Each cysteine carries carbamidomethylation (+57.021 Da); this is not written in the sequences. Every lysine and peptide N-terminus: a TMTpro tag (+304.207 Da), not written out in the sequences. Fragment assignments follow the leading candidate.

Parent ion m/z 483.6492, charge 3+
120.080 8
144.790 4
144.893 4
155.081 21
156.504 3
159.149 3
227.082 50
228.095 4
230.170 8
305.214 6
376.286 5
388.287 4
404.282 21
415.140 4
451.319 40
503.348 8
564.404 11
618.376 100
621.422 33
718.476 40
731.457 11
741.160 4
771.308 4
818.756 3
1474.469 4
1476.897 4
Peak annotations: {"155.081": "PG internal", "305.214": "intact tag", "376.286": "a1", "404.282": "b1", "451.319": "y1", "503.348": "b2", "564.404": "y2", "618.376": "b3", "621.422": "y3", "718.476": "y4", "731.457": "b4"}
Top hit: VVDIPGLK 99%
Modifications: only the fixed ones | Chemical formula: C55[13C]14H119N11[15N]4O17 | Mass error: -0.1 ppm | Share of listed intensity explained: 73% | Neutral mass: 1447.926 Da

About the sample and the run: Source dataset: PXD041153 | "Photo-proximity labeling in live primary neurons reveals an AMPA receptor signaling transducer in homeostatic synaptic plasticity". Sample origin: Rattus norvegicus. Digest: trypsin. The peptides were measured on Orbitrap Exploris 480. Fragment peaks have been charge-reduced to 1+ wherever their charge could be determined.